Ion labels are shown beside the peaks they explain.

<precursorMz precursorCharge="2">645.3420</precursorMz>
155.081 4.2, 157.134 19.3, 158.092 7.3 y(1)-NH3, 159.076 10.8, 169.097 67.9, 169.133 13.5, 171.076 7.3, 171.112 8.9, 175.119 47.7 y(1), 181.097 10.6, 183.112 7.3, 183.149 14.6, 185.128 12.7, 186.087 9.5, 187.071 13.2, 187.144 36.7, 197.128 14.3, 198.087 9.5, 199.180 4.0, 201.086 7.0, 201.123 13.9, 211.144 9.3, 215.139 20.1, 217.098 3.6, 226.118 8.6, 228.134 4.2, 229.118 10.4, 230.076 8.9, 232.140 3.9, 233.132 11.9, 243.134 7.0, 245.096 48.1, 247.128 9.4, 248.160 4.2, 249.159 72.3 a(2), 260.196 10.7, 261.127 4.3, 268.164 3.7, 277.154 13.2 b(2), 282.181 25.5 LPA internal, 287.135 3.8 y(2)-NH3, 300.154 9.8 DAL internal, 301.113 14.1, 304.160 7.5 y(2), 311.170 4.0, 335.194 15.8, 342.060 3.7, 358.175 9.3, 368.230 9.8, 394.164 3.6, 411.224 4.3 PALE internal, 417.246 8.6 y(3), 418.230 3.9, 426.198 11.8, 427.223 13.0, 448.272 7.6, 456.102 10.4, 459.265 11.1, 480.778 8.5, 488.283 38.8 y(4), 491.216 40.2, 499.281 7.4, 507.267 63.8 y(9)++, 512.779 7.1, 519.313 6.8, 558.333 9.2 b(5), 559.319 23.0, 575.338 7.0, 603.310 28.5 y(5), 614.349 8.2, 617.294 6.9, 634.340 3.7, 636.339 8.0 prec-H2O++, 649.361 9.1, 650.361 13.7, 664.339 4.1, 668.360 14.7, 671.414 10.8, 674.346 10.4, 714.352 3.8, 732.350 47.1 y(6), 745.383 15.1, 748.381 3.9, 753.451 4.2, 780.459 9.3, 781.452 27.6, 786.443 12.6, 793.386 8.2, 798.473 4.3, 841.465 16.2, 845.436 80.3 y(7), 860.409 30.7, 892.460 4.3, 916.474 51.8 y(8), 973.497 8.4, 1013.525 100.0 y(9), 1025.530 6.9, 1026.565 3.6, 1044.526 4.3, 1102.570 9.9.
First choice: YLPALEDALER
Assignment confidence: firm
Chemical formula: C58H92N14O19
Intensity explained: 40%
Source protein: Glycosyl transferase, group 2 family protein (SPO2647, Q5LQ49)
Protein positions: 337-347
Species: Ruegeria pomeroyi
Measured neutral mass: 1288.669 Da

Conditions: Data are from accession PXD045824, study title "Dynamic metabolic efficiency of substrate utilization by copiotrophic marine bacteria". Species listed for the study: Alteromonas macleodii and Ruegeria pomeroyi DSS-3. Sample details: strain: DSS-3; material: cells; medium: acetate. The proteins underwent trypsin digestion. Which instrument? Orbitrap Fusion.